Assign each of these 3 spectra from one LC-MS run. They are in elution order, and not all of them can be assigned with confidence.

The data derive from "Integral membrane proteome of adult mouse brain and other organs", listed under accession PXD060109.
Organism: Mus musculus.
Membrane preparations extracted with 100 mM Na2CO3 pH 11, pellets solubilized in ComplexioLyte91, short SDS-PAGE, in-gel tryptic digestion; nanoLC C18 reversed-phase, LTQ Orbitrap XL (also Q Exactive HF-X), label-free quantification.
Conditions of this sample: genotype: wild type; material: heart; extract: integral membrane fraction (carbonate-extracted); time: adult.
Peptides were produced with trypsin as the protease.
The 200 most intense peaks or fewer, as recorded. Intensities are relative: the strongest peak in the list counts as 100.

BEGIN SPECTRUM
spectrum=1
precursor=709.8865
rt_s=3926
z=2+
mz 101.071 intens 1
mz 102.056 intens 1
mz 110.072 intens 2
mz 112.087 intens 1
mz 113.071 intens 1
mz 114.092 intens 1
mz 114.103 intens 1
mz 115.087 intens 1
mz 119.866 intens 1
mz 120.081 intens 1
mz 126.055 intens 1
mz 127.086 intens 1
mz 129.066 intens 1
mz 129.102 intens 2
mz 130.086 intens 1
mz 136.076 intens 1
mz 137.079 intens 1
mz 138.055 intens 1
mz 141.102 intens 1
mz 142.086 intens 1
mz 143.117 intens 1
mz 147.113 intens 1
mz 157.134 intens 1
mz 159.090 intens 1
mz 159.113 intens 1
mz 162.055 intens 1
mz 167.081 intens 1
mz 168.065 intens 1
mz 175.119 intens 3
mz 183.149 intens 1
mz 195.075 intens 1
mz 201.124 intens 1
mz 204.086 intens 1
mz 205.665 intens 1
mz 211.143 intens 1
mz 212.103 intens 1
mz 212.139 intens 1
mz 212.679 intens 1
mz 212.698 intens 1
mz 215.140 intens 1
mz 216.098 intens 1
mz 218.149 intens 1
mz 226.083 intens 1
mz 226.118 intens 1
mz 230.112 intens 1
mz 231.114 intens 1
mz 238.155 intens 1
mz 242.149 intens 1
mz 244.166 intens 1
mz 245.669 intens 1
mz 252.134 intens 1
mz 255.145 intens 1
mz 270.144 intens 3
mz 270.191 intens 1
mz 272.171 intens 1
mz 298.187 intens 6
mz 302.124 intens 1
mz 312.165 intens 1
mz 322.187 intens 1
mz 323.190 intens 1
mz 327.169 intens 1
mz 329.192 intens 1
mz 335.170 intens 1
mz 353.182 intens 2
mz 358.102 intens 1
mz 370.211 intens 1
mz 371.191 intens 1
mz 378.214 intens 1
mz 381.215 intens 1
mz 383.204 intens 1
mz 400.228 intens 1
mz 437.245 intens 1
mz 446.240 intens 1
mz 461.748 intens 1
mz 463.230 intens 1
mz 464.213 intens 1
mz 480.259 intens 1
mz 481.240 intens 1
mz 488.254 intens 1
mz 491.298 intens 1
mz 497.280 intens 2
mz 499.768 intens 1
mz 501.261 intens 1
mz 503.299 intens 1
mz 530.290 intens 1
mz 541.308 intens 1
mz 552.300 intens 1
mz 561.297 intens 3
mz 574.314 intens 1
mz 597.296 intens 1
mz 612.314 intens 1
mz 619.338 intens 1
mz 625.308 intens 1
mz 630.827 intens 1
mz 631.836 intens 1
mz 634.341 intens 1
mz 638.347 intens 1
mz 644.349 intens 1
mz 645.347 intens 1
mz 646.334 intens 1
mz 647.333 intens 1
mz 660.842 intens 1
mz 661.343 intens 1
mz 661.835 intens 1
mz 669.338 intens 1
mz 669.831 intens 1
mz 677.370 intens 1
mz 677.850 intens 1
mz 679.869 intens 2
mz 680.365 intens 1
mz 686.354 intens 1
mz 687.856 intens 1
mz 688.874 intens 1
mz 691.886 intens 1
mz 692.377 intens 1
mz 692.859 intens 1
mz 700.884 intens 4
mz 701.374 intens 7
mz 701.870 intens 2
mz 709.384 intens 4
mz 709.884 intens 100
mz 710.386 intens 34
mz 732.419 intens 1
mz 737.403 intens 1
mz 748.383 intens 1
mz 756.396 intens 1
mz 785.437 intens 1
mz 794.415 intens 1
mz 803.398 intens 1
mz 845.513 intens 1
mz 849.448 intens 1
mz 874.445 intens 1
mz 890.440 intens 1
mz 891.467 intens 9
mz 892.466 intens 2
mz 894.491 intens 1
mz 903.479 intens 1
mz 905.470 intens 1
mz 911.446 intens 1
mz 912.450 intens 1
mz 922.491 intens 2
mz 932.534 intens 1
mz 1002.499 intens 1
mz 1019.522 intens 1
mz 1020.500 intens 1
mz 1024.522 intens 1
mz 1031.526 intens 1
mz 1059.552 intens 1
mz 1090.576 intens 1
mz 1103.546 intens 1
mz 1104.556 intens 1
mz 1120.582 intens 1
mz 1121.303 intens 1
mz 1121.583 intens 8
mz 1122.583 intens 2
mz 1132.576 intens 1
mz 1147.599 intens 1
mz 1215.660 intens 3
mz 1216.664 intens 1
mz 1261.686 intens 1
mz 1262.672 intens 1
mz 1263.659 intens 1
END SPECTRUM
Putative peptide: (+27.99)-LRPLYNHPAGPR
ID confidence: 80%
Neutral mass: 1417.758 Da
Marked peaks:
101.071 → internal AG-CO
110.072 → immonium H
112.087 → immonium R-NH3
114.092 → a_1+
129.066 → internal AG
136.076 → immonium Y
137.079 → immonium Y iso1
142.086 → b_1+
175.119 → y_1+
183.149 → internal PL-CO
211.143 → internal PL
226.118 → internal PAG
255.145 → y_2-NH3+
270.191 → a_2+
272.171 → y_2+
298.187 → b_2+
312.165 → y_3-NH3+
329.192 → y_3+
378.214 → b_3-NH3+
383.204 → y_4-NH3+
400.228 → y_4+
461.748 → b_7++
480.259 → y_5-NH3+
491.298 → b_4-NH3+
497.280 → y_5+
561.297 → y_10++
625.308 → internal PLYNH
630.827 → y_11-NH3++
634.341 → y_6+
700.884 → p-H2O++
701.374 → p-NH3++
701.870 → p-NH3++ iso1
709.884 → p++
710.386 → p++ iso1
748.383 → y_7+
894.491 → a_7+
911.446 → y_8+
912.450 → y_8+ iso1
922.491 → b_7+
1024.522 → y_9+
1090.576 → b_9+
1104.556 → y_10-NH3+
1121.583 → y_10+
1122.583 → y_10+ iso1
1147.599 → b_10+

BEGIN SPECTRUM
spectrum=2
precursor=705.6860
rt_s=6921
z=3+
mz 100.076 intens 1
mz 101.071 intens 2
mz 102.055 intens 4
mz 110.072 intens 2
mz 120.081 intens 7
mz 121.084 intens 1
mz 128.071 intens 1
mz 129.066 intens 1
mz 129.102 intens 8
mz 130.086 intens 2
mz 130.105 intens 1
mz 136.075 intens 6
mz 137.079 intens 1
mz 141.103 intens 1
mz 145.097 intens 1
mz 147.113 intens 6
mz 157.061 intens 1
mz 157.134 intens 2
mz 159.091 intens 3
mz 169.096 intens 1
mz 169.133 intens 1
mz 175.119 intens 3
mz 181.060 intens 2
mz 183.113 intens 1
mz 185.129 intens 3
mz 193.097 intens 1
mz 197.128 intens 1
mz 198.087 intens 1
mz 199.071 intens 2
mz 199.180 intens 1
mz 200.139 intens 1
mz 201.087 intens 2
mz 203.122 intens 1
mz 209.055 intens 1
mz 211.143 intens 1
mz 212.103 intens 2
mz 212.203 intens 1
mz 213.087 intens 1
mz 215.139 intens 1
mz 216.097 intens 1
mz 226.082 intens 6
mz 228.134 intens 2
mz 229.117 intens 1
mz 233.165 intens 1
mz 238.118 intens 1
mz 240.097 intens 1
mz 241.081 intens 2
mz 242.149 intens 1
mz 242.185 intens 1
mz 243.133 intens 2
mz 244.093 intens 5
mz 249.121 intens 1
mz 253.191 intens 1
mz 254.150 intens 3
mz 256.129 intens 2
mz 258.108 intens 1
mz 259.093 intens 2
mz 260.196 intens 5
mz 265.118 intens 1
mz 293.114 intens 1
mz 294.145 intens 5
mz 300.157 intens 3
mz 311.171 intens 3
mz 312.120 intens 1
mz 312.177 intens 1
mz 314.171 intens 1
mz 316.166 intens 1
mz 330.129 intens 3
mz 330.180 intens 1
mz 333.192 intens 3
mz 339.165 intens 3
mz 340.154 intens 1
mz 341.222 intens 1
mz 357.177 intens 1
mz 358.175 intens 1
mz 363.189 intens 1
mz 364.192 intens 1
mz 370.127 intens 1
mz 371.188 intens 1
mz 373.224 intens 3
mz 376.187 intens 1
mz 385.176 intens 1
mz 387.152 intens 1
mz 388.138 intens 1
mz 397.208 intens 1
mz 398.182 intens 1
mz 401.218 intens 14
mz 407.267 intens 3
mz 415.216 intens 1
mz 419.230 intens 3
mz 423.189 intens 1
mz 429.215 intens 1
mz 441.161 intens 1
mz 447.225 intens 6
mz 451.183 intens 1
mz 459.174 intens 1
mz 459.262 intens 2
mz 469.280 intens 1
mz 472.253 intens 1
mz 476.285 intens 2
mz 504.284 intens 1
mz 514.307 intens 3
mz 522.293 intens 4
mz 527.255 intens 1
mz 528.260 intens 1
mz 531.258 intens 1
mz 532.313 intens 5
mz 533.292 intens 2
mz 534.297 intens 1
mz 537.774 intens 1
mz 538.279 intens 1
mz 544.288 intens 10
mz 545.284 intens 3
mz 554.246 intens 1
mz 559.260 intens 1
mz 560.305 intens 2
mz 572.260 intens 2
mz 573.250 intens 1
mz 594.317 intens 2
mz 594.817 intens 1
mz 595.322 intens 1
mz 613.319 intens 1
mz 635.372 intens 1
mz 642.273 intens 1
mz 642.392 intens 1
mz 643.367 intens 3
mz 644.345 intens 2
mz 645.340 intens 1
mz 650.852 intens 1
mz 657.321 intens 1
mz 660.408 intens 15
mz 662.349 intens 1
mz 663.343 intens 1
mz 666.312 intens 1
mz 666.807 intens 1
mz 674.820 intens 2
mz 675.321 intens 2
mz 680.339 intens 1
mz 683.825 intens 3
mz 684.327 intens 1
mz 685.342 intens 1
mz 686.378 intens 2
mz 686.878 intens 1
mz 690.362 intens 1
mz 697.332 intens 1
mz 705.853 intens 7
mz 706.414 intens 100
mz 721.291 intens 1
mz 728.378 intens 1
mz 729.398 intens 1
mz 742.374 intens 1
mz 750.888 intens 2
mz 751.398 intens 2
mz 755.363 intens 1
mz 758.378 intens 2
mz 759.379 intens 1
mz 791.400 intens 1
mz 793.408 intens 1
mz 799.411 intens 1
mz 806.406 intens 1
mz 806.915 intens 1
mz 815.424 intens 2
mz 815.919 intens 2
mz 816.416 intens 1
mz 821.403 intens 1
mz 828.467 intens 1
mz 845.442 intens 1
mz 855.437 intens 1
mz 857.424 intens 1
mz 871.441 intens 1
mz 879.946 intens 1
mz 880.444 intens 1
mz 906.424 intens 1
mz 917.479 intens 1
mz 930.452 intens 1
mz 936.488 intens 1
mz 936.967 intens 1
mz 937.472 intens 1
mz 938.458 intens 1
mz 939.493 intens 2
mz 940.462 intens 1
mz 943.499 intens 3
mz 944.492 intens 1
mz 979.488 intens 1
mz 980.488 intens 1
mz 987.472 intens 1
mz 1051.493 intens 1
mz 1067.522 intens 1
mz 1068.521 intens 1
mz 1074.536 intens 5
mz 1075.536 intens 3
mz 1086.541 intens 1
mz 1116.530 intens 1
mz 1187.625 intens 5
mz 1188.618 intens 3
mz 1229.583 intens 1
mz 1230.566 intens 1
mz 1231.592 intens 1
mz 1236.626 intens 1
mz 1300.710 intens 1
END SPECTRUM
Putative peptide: ENLEEEAIIMK(+57.02)DVPNWK
ID confidence: 75%
Neutral mass: 2114.036 Da
Marked peaks:
102.055 → a_1+
129.102 → y_1-H2O+
130.086 → y_1-NH3+
130.105 → y_1-H2O+ iso1
147.113 → y_1+
159.091 → immonium W
216.097 → a_2+
226.082 → b_2-H2O+
244.093 → b_2+
311.171 → internal VPN
312.120 → internal EEA-H2O
312.177 → internal VPN iso1
314.171 → internal EAI
316.166 → y_2-NH3+
330.129 → internal EEA
333.192 → y_2+
339.165 → b_3-H2O+
340.154 → b_3-NH3+
357.177 → b_3+
398.182 → internal PNW
459.174 → internal EEEA
472.253 → y_7++
531.258 → internal MK(+57.02)DV
537.774 → y_8++
538.279 → y_8++ iso1
544.288 → y_4+
594.317 → y_9++
594.817 → y_9++ iso1
595.322 → y_9++ iso2
650.852 → y_10++
686.378 → y_11++
686.878 → y_11++ iso1
758.378 → y_6+
759.379 → y_6+ iso1
806.406 → y_13-H2O++
815.424 → y_13++
815.919 → y_13++ iso1
816.416 → y_13++ iso2
879.946 → y_14++
880.444 → y_14++ iso1
936.488 → y_15++
943.499 → y_7+
1074.536 → y_8+
1075.536 → y_8+ iso1
1187.625 → y_9+
1300.710 → y_10+

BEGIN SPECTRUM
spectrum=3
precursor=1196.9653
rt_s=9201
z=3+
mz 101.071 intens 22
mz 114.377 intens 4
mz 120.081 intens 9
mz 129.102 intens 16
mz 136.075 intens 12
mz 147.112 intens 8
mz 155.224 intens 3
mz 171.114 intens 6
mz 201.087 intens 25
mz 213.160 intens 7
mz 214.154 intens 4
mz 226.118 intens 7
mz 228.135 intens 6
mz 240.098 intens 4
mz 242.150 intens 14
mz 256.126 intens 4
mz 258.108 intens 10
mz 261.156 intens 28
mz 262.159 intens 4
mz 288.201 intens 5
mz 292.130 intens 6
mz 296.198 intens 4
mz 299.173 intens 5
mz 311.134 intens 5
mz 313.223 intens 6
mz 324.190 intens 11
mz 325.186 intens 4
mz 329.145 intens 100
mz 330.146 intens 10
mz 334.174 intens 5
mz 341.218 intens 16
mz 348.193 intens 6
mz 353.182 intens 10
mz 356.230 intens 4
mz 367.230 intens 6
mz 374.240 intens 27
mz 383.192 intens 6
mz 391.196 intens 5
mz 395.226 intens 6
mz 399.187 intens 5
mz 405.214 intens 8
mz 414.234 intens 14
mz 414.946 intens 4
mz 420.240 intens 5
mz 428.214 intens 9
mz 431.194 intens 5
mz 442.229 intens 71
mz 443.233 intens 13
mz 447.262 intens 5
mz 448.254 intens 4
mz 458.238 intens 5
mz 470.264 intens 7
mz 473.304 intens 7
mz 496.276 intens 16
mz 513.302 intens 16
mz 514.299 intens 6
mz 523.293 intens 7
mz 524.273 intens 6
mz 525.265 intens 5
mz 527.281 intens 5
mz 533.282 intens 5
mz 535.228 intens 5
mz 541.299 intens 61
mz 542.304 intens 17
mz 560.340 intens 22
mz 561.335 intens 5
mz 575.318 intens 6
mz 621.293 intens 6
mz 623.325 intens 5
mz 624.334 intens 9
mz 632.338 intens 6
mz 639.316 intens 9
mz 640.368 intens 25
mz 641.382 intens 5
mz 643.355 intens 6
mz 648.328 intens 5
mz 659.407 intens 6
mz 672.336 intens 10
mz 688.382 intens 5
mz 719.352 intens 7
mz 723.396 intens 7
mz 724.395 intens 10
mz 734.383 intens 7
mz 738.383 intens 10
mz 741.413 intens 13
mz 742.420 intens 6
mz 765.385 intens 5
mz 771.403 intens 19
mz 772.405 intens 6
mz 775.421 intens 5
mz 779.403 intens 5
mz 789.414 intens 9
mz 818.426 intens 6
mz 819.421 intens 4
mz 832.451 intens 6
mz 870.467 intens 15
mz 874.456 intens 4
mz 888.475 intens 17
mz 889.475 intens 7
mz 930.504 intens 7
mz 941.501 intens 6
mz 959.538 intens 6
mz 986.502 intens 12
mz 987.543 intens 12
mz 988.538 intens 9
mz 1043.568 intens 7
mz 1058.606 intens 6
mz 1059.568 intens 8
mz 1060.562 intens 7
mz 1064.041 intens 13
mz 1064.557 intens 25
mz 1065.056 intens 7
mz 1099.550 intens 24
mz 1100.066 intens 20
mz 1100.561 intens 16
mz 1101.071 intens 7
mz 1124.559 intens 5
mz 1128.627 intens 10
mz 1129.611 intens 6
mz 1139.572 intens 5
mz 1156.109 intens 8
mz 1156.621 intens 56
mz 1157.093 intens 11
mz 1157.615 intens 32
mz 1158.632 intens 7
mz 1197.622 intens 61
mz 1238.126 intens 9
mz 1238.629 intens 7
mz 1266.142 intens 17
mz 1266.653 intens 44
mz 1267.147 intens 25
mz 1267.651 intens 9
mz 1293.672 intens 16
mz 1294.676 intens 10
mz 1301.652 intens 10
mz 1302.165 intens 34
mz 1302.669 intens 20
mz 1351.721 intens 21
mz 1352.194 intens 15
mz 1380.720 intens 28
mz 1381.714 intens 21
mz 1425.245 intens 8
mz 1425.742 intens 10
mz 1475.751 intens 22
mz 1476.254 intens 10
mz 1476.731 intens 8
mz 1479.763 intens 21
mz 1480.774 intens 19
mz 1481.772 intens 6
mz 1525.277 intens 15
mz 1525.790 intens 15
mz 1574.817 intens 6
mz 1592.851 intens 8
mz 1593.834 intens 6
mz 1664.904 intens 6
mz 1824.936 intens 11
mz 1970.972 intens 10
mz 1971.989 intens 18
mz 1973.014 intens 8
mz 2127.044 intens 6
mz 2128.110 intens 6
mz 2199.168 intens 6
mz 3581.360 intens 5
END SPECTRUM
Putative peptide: AEQLVVTFVAGYIAGVFC(+57.02)AIVSHPADS(+27.99)VVSVLNK
ID confidence: 85%
Cleavages seen: 26 of 33
Neutral mass: 3587.874 Da
Marked peaks:
101.071 → immonium Q
120.081 → immonium F
129.102 → y_1-H2O+
136.075 → immonium Y
147.112 → y_1+
171.114 → internal VA
201.087 → b_2+
213.160 → internal LV
214.154 → internal QL-CO
228.135 → internal LN
240.098 → internal EQ-H2O
242.150 → internal QL
258.108 → internal EQ
261.156 → y_2+
262.159 → y_2+ iso1
292.130 → internal AGY
311.134 → b_3-H2O+
329.145 → b_3+
330.146 → b_3+ iso1
334.174 → internal GYI
341.218 → internal QLV
348.193 → internal VTF
356.230 → y_3-H2O+
374.240 → y_3+
391.196 → internal VAGY
405.214 → internal AGYI
414.234 → a_4+
442.229 → b_4+
443.233 → b_4+ iso1
447.262 → internal VVTF
473.304 → y_4+
513.302 → a_5+
523.293 → b_5-H2O+
524.273 → b_5-NH3+
541.299 → b_5+
542.304 → b_5+ iso1
560.340 → y_5+
640.368 → b_6+
659.407 → y_6+
723.396 → b_7-H2O+
724.395 → b_7-NH3+
741.413 → b_7+
742.420 → b_7+ iso1
832.451 → y_16++
870.467 → b_8-H2O+
888.475 → b_8+
889.475 → b_8+ iso1
987.543 → b_9+
988.538 → b_9+ iso1
1058.606 → b_10+
1059.568 → y_10+
1064.041 → y_20++
1099.550 → y_21++
1139.572 → y_11-NH3+
1156.109 → y_22++
1156.621 → y_11+
1157.615 → y_11+ iso1
1266.142 → y_24++
1266.653 → y_24++ iso1
1267.147 → y_24++ iso2
1267.651 → y_24++ iso3
1293.672 → y_12+
1294.676 → y_12+ iso1
1301.652 → y_25++
1380.720 → y_13+
1381.714 → y_13+ iso1
1479.763 → y_14+
1480.774 → y_14+ iso1
1481.772 → y_14+ iso2
1592.851 → y_15+
1970.972 → y_18+
1971.989 → y_18+ iso1
2127.044 → y_20+